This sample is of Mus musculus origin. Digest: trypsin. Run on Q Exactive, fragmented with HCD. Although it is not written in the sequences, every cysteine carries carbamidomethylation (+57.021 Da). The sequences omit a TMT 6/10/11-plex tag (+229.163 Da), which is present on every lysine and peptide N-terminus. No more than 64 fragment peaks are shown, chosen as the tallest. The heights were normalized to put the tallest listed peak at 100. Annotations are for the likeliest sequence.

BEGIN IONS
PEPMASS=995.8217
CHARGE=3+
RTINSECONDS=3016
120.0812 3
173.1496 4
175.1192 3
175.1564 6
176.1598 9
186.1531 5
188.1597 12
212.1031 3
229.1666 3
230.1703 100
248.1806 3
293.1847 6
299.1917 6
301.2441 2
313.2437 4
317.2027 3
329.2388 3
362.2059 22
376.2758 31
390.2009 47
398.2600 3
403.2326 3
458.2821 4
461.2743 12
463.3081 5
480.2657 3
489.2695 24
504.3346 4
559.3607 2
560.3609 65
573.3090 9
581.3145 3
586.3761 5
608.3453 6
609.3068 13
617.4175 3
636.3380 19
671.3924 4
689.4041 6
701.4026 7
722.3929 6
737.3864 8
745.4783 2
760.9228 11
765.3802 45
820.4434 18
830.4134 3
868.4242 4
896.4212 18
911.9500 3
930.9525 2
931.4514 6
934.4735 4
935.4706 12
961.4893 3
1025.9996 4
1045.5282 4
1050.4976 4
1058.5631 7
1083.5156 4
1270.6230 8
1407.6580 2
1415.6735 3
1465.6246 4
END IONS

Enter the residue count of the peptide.
Peptide length = 19 residues.

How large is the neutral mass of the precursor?
The value is 2984.443 Da, the product of (m/z − 1.00728) and 3.

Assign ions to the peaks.
y1 at 376.2758, y2 at 463.3081, y3 at 560.3609, y4 at 689.4041, y5 at 820.4434, y6 at 935.4706, y7 at 1050.4976, y9++ at 760.9228, y14++ at 1045.5282, b1 at 390.2009, b2 at 489.2695, b3 at 636.3380, b4 at 765.3802, b5 at 896.4212, b10 at 1465.6246, b11++ at 911.9500, b13++ at 1025.9996, b14++ at 1083.5156, y4-H2O at 671.3924, a1 at 362.2059, a2 at 461.2743, a3 at 608.3453, a4 at 737.3864, a5 at 868.4242, PN internal at 212.1031, DKL internal at 586.3761, DKLN(+0.98) internal at 701.4026, imm(F) at 120.0812, intact tag at 230.1703

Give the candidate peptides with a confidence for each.
CVFEMPNENDKLN(+0.98)DMEPSK (confidence 0.99)

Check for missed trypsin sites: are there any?
Count: 1. Location: after K11.

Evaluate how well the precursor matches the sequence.
-3.5 ppm, based on a calculated m/z of 995.8252.